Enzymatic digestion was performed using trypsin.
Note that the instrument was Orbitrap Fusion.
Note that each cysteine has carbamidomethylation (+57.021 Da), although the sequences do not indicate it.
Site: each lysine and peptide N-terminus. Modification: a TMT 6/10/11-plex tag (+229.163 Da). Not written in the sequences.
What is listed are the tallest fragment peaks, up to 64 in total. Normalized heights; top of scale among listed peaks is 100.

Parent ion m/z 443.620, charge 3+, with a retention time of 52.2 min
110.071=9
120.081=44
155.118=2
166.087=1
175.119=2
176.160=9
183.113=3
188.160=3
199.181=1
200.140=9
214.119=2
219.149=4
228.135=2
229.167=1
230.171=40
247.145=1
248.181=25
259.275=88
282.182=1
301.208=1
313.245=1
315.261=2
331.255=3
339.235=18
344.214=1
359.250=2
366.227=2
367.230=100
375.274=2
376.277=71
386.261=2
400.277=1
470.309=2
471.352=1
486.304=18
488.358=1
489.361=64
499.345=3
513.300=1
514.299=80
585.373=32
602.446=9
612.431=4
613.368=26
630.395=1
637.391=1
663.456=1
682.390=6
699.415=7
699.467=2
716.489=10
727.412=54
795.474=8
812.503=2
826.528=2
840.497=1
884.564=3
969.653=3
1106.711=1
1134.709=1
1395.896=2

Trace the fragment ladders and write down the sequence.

Precursor neutral mass is 1327.838 Da (m/z 443.620, charge state 3+).

y fragments, read from the C-terminus, starting with one water and one proton (19.018):
y1 376.277: +357.259 = K(+229.16)
y2 489.361: +113.084 = L/I
y3 602.446: +113.085 = L/I
y4 716.489: +114.043 = N
Last y -> MH+ (whole peptide): 612.36 = residues left unassigned

b series, read from the N-terminus, starting from a proton (1.007):
b1 367.230: +366.223 = H with the terminal +229.16
b2 514.299: +147.069 = F
b3 613.368: +99.069 = V
b4 727.412: +114.044 = N
b5 840.497: +113.085 = L/I
From the final b ion to the whole peptide (MH+ minus water): 470.34 = a gap, perhaps K(+229.16) + L/I

With a calculated mass of 1327.838 Da, HFVNIIK is the matched peptide. The ladders do not distinguish L from I.

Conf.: confident
Fragment assignments: 376.277 is y1; 489.361 is y2; 602.446 is y3; 716.489 is y4; 367.230 is b1; 514.299 is b2; 613.368 is b3; 727.412 is b4; 840.497 is b5; 359.250 is y1-NH3; 471.352 is y2-H2O; 699.467 is y4-NH3; 339.235 is a1; 486.304 is a2; 585.373 is a3; 699.415 is a4; 812.503 is a5; 200.140 is NI-CO internal; 214.119 is VN internal; 219.149 is FV-CO internal; 228.135 is NI internal; 247.145 is FV internal; 110.071 is imm H; 120.081 is imm F; 230.171 is cleaved tag